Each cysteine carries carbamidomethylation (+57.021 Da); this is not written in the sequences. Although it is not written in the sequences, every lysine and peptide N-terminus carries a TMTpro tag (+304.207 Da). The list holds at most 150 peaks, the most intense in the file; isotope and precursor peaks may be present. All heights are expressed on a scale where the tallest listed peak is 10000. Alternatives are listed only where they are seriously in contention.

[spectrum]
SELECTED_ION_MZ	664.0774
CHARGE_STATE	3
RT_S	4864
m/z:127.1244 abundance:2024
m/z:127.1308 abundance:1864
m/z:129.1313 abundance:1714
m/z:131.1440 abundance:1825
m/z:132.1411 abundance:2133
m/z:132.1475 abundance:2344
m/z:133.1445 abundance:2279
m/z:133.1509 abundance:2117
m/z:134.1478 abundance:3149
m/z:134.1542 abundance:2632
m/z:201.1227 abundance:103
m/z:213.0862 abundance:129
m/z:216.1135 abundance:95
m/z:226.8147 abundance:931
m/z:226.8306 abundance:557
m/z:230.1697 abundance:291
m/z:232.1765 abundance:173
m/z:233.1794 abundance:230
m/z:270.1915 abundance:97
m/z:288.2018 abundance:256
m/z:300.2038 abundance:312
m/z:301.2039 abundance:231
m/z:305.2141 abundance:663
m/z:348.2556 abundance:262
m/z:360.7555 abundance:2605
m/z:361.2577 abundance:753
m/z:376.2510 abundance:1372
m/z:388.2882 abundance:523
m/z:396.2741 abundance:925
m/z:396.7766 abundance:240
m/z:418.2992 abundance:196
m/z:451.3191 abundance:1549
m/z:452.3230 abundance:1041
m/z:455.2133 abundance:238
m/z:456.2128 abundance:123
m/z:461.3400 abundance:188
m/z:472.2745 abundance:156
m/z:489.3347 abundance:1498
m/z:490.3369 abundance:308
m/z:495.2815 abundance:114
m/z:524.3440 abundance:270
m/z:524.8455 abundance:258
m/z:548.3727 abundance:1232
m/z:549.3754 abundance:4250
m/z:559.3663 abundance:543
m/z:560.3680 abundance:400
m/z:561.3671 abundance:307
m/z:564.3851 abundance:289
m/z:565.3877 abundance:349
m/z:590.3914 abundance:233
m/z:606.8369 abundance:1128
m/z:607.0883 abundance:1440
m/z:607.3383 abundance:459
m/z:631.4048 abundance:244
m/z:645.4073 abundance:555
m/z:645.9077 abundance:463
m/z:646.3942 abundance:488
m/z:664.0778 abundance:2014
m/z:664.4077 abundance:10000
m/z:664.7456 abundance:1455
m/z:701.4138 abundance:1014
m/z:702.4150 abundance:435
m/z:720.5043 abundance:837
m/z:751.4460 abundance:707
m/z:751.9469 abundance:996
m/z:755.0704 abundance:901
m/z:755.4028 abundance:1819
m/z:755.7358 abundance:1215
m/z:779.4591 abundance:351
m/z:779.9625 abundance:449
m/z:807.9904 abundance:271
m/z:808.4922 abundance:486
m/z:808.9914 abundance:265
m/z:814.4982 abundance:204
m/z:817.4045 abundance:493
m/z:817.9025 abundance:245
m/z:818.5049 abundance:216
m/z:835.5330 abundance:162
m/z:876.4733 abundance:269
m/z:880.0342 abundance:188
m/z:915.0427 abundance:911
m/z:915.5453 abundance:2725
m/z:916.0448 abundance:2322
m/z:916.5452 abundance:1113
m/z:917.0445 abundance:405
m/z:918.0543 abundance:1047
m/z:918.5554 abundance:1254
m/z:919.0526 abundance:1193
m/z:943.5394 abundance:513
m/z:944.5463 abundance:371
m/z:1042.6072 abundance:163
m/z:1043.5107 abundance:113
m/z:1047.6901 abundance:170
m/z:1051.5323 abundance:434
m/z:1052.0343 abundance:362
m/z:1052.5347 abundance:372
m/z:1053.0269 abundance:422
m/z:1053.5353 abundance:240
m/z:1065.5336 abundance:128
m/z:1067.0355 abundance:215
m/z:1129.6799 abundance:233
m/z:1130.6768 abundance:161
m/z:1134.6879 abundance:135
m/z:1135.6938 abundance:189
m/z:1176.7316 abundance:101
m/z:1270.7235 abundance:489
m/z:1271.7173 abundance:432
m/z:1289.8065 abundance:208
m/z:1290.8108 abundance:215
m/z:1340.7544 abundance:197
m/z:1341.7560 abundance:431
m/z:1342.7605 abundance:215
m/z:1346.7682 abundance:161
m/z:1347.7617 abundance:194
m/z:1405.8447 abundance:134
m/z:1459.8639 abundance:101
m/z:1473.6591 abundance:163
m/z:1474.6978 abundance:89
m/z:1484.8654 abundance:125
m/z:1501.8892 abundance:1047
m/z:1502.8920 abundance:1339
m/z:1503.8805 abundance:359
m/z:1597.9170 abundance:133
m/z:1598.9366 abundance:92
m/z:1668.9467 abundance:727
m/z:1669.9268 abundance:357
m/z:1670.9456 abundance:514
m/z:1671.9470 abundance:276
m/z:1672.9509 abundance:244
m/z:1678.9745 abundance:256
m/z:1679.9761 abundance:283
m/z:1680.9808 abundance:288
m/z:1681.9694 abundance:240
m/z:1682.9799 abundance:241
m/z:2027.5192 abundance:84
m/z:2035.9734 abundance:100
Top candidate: ALPDIEVIDLRK, probability 99%
Molecular formula: C78[13C]14H158N18[15N]4O25 | Monoisotopic mass: 1989.2120 Da | Intensity explained: 49% | Cleavages seen: 9 of 11 | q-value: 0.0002 | Source protein: Replication restart protein PriA (priA, Q6MGZ0) | Location: 314-325 | Protein's organism: Bdellovibrio bacteriovorus | Measured neutral mass: 1989.210 Da
Annotation:
reporter ion: 127.12
reporter ion: 127.13
reporter ion: 129.13
reporter ion: 131.14
reporter ion: 132.14
reporter ion: 132.15
reporter ion: 133.14
reporter ion: 133.15
reporter ion: 134.15
reporter ion: 134.15
cleaved tag: 305.21
a1: 348.26
y3^2+: 360.76
y3^2+ isotope: 361.26
b1: 376.25
y1: 451.32
int PDIE: 455.21
int PDIE isotope: 456.21
a2: 461.34
b2: 489.33
b2 isotope: 490.34
y6^2+: 524.34
y6^2+ isotope: 524.85
y2-NH3: 590.39
y8^2+: 645.41
y8^2+ isotope: 645.91
precursor^3+: 664.08
b4: 701.41
b4 isotope: 702.42
y3: 720.50
y10^2+: 751.45
y10^2+ isotope: 751.95
y11^2+: 807.99
y11^2+ isotope: 808.49
y11^2+ 2nd isotope: 808.99
b5: 814.50
y4-NH3: 818.50
y4: 835.53
a6: 915.55
a6 isotope: 916.55
b6: 943.54
b6 isotope: 944.55
b7: 1042.61
y6: 1047.69
y7: 1176.73
b9: 1270.72
b9 isotope: 1271.72
y8: 1289.81
y8 isotope: 1290.81
y10-NH3: 1484.87
y10: 1501.89
y10 isotope: 1502.89

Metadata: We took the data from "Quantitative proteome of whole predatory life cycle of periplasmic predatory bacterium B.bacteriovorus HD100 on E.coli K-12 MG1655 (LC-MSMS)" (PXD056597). Sample source (organism): Bdellovibrio bacteriovorus HD100. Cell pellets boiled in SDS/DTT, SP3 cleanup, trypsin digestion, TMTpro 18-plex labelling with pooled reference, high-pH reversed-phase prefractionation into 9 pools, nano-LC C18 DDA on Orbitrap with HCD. For digestion, trypsin was used. Analysis was carried out on Orbitrap Fusion Lumos.